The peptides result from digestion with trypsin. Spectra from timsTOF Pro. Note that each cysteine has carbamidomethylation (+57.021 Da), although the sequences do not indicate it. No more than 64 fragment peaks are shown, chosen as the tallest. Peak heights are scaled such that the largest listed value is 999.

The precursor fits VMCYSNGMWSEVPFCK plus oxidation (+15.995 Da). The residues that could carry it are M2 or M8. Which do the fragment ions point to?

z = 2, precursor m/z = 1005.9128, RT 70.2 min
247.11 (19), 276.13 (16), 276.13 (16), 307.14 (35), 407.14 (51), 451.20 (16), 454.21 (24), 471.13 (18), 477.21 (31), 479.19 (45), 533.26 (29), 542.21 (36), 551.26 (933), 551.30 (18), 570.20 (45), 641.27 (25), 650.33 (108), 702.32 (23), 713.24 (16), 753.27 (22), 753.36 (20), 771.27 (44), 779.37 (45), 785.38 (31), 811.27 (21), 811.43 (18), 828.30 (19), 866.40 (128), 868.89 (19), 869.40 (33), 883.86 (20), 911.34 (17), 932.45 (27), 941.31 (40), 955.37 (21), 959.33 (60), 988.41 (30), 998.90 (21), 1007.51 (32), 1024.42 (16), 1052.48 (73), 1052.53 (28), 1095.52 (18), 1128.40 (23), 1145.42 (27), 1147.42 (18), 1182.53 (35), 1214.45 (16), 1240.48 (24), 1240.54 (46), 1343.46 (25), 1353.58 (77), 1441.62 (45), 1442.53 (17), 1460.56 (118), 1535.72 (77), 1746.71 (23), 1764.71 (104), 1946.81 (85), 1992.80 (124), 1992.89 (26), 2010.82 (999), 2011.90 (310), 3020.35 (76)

What is seen for b3 at 407.14, y10 at 1240.54 and y14 at 1764.71 fits M2 and does not fit M8. Assigned site M2: VM[+15.9949]CYSNGMWSEVPFCK.

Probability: 99%
Assignments: 2010.82 parent, 551.26 y4, 866.40 y7, 1460.56 b12, 650.33 y5, 1764.71 y14, 1052.48 y8, 959.33 b8, 407.14 b3, 1240.54 y10, 1441.62 y12, 570.20 b4, 779.37 y6, 771.27 b6, 542.21 a4, 307.14 y2, 1145.42 b9, 1343.46 b11-H2O, 454.21 y3, 1746.71 y14-H2O, 1128.40 b9-NH3, 753.27 b6-H2O, 811.27 b7-NH3, 828.30 b7, 247.11 b2, 471.13 internal M[+15.9949]CY, 1442.53 b12-H2O